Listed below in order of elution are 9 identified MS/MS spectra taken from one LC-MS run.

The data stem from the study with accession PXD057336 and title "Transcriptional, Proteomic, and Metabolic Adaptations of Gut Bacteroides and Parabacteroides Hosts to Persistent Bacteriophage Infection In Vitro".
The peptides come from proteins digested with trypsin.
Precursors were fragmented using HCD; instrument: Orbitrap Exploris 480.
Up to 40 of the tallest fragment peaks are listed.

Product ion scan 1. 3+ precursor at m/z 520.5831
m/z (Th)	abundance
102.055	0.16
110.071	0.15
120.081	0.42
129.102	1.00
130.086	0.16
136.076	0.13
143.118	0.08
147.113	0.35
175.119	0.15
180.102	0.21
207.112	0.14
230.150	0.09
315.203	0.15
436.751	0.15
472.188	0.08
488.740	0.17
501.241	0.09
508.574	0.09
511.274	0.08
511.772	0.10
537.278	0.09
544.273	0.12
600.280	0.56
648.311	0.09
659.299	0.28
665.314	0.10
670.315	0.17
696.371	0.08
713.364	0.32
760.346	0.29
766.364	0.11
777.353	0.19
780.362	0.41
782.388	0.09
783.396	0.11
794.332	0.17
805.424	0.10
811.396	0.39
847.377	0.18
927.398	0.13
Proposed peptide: KPC[+57.0215]VDISTDDNPAK
Reliability: 99%
PTMs: carbamidomethylation on C3 | Calculated mass: 1558.7297 Da | Share of listed intensity explained: 45% | Precursor neutral mass: 1558.727 Da
Peak annotations:
147.113  y1
315.203  y3
544.273  y5
659.299  y6
760.346  y7
847.377  y8
600.280  b5
713.364  b6
129.102  y1-H2O
130.086  y1-NH3
782.388  b7-H2O
472.188  internal PC[+57.0215]VD

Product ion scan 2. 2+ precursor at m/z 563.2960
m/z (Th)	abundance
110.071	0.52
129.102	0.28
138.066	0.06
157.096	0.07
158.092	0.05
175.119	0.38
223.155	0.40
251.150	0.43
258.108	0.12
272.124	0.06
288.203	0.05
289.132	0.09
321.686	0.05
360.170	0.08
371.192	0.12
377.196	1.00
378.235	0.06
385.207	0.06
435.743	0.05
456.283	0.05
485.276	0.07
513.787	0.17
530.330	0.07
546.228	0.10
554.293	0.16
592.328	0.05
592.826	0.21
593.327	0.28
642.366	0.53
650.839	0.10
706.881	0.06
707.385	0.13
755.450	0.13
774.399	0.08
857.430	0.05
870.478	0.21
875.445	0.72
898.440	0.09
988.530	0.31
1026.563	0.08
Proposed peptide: HLTEDEILR
Reliability: 99%
PTMs: none | Calculated mass: 1124.5826 Da | Share of listed intensity explained: 42% | Precursor neutral mass: 1124.577 Da
Peak annotations:
175.119  y1
288.203  y2
530.330  y4
774.399  y6
875.445  y7
988.530  y8
251.150  b2
158.092  y1-NH3
857.430  y7-H2O
223.155  a2
554.293  prec-H2O²⁺
110.071  Imm-H

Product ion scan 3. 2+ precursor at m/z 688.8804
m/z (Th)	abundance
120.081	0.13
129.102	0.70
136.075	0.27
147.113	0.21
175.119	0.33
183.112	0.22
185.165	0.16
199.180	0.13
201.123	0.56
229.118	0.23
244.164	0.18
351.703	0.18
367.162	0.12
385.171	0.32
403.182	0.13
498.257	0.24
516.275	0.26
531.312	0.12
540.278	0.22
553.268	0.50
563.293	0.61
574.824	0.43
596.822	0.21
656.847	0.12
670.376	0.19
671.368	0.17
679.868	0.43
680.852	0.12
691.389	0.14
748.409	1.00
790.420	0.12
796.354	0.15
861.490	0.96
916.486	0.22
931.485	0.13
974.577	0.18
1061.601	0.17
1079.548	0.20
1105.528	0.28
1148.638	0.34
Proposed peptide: EVSSILGKPQYR
Reliability: 99%
PTMs: none | Calculated mass: 1375.7460 Da | Share of listed intensity explained: 57% | Precursor neutral mass: 1375.746 Da
Peak annotations:
175.119  y1
563.293  y4
691.389  y5
748.409  y6
861.490  y7
974.577  y8
1061.601  y9
531.312  y9²⁺
1148.638  y10
574.824  y10²⁺
229.118  b2
403.182  b4
385.171  b4-H2O
498.257  b5-H2O
201.123  a2
679.868  prec-H2O²⁺
136.075  Imm-Y

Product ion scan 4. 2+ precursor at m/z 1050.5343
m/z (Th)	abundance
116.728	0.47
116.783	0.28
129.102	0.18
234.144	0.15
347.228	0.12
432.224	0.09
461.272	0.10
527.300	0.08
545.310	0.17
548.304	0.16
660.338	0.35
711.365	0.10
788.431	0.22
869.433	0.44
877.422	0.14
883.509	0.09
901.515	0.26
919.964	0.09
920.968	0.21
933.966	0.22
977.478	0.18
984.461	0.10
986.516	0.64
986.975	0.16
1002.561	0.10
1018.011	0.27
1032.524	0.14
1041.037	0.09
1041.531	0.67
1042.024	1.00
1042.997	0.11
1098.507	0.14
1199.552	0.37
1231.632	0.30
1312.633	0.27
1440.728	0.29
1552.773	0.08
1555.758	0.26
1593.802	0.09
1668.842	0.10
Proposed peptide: KMATIDKLTNDGTYSNLSK
Reliability: 99%
PTMs: none | Calculated mass: 2099.0569 Da | Share of listed intensity explained: 75% | Precursor neutral mass: 2099.054 Da
Peak annotations:
234.144  y2
347.228  y3
461.272  y4
548.304  y5
711.365  y6
869.433  y8
984.461  y9
1098.507  y10
1199.552  y11
1312.633  y12
1440.728  y13
1555.758  y14
1668.842  y15
920.968  y17²⁺
432.224  b4
545.310  b5
660.338  b6
788.431  b7
901.515  b8
1002.561  b9
1231.632  b11
1552.773  b14
877.422  b16²⁺
933.966  b17²⁺
977.478  b18²⁺
129.102  y1-H2O
527.300  b5-H2O
883.509  b8-H2O
1041.531  prec-H2O²⁺
1042.024  prec-NH3²⁺

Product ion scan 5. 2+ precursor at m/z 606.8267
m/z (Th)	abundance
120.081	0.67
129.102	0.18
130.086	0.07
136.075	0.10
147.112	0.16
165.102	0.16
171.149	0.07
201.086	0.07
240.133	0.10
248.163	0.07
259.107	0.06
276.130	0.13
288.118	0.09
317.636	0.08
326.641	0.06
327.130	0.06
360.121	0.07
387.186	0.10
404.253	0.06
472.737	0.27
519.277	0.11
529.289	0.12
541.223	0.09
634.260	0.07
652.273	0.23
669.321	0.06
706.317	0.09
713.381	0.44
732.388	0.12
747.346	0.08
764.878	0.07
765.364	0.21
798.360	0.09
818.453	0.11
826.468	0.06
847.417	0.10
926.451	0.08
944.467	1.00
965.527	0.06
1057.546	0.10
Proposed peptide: VSAEIPSPVEGK
Reliability: 90%
PTMs: none | Calculated mass: 1211.6398 Da | Share of listed intensity explained: 19% | Precursor neutral mass: 1211.639 Da
Peak annotations:
147.112  y1
713.381  y7
826.468  y8
387.186  b4
129.102  y1-H2O
130.086  y1-NH3
240.133  b3-H2O

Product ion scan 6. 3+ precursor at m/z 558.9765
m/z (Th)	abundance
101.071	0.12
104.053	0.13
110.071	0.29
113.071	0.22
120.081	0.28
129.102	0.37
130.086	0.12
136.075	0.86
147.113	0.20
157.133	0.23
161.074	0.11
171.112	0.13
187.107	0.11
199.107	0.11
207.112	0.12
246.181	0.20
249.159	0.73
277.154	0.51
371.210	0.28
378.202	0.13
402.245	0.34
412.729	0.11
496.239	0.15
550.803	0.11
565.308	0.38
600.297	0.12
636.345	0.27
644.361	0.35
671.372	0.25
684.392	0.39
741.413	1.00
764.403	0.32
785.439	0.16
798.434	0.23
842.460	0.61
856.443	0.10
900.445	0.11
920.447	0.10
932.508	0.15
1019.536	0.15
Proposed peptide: AIQKVEEIGAAYGIGR
Reliability: 90%
PTMs: none | Calculated mass: 1673.9101 Da | Share of listed intensity explained: 26% | Precursor neutral mass: 1673.908 Da
Peak annotations:
402.245  y4
565.308  y5
636.345  y6
764.403  y8
798.434  b7
157.133  a2
101.071  Imm-Q
136.075  Imm-Y
Looks chimeric with: YLTPPSVDVK/2 at m/z 559.81, with y1 147.113, y2 246.181, b2 277.154, b3 378.202, y6 644.361, y7 741.413, y8 842.460

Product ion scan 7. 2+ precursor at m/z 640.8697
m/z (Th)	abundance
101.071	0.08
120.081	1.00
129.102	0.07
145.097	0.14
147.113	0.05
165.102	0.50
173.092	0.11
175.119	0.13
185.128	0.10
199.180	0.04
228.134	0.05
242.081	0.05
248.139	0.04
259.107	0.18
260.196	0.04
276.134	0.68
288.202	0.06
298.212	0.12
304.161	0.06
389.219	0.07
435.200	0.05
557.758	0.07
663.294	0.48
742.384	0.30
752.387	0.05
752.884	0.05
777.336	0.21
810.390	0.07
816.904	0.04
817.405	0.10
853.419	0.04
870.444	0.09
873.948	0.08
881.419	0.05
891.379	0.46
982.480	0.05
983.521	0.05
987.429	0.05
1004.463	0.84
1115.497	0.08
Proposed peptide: ALLIQPGNADIR
Reliability: 90%
PTMs: none | Calculated mass: 1279.7248 Da | Share of listed intensity explained: 14% | Precursor neutral mass: 1279.725 Da
Peak annotations:
175.119  y1
288.202  y2
742.384  y7
870.444  y8
983.521  y9
185.128  b2
298.212  b3
853.419  y8-NH3
101.071  Imm-Q
Looks chimeric with: FQLNNPMMER/2 at m/z 640.30, with b2 276.134, y2 304.161, b3 389.219, y3 435.200, y5 663.294, y6 777.336, y7 891.379, y8 1004.463

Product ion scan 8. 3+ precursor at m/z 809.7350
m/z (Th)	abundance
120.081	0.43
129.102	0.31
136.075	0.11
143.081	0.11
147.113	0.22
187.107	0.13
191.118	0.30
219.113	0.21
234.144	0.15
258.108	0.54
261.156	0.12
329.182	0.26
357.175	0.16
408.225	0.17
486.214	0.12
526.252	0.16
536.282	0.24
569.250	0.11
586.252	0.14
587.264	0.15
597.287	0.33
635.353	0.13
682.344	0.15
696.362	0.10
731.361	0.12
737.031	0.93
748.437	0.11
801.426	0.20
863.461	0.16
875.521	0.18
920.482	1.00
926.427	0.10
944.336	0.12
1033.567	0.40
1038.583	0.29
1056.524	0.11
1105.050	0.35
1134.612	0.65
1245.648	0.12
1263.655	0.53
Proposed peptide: FAPGDDNQAMDKVYSASLAVISK
Reliability: 90%
PTMs: none | Calculated mass: 2426.1788 Da | Share of listed intensity explained: 35% | Precursor neutral mass: 2426.183 Da
Peak annotations:
147.113  y1
234.144  y2
875.521  y9
1038.583  y10
1056.524  y20²⁺
1105.050  y21²⁺
737.031  y21³⁺
219.113  b2
129.102  y1-H2O
191.118  a2
120.081  Imm-F
136.075  Imm-Y
Looks chimeric with: AADVETLGDLVQFNK/2 at m/z 810.42, with b2 143.081, b3 258.108, y2 261.156, b4 357.175, y3 408.225, y4 536.282, b6 587.264, y5 635.353, y6 748.437, y7 863.461, y8 920.482, y9 1033.567, y10 1134.612, y11 1263.655

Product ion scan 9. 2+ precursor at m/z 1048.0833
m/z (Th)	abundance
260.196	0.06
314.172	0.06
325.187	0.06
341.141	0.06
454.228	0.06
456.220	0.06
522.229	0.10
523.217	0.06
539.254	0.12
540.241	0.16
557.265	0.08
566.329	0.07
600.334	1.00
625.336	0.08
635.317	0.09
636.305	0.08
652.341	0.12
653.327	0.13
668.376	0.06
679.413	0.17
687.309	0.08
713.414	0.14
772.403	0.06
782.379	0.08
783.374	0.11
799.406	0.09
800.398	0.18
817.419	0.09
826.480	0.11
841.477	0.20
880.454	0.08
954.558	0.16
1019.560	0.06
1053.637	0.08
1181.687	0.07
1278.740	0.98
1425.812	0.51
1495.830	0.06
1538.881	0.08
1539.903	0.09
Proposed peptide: IGNGNTIFPGAVIGAIPQDLK
Reliability: 99%
PTMs: none | Calculated mass: 2094.1473 Da | Share of listed intensity explained: 75% | Precursor neutral mass: 2094.152 Da
Peak annotations:
260.196  y2
600.334  y5
713.414  y6
841.477  y8
954.558  y9
1053.637  y10
1181.687  y12
1278.740  y13
1425.812  y14
1538.881  y15
456.220  b5
557.265  b6
817.419  b8
1495.830  b16
539.254  b6-H2O
540.241  b6-NH3
652.341  b7-H2O
653.327  b7-NH3
799.406  b8-H2O
800.398  b8-NH3
325.187  internal PGAV
454.228  internal IPQD